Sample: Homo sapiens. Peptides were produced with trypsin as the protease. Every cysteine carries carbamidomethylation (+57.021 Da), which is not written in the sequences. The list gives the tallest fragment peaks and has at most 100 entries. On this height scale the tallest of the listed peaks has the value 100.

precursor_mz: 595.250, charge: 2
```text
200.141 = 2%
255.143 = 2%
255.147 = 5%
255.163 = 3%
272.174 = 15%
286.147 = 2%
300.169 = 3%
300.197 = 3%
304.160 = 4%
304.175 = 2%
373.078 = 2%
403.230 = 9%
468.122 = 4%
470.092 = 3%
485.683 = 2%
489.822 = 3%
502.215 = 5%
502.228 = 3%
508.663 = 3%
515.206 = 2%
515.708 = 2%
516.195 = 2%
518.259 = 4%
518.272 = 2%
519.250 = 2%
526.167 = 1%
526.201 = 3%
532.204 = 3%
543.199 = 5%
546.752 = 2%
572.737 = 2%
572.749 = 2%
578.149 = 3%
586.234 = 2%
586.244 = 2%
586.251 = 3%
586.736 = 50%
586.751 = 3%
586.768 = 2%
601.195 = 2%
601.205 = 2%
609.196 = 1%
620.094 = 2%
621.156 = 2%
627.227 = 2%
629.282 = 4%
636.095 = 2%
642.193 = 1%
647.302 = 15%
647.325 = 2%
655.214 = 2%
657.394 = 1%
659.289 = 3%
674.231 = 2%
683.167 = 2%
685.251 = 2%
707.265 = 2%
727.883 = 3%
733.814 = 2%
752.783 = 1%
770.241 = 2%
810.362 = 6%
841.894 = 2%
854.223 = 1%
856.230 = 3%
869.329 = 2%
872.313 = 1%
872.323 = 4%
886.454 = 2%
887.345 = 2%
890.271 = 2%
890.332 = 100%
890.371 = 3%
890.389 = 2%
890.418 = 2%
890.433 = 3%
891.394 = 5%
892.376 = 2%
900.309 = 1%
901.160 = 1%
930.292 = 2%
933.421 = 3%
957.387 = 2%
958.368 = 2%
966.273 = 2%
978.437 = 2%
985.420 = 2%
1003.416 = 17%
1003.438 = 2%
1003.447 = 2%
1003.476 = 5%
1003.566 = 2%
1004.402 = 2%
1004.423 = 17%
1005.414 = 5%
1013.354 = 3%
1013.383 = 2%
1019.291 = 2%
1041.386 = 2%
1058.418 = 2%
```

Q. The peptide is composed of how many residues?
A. Peptide length = 8 residues.

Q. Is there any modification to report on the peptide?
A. Yes. Reportable: phosphorylation on Y3.

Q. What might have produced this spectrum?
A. WIY(ph)EDVER (99%)

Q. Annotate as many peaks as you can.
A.
272.174: a(2)
286.147: y(2)-18
300.169: b(2)
304.160: y(2)
373.078: Y(ph)E internal
403.230: y(3)
502.215: y(7)^2
515.206: a(3)
518.259: y(4)
543.199: b(3)
586.244: p-18^2
586.736: p-17^2
586.751: p-18^2 isotope
601.195: IY(ph)ED internal
629.282: y(5)-18
647.302: y(5)
872.323: y(6)-18
890.332: y(6)
985.420: y(7)-18
1003.416: y(7)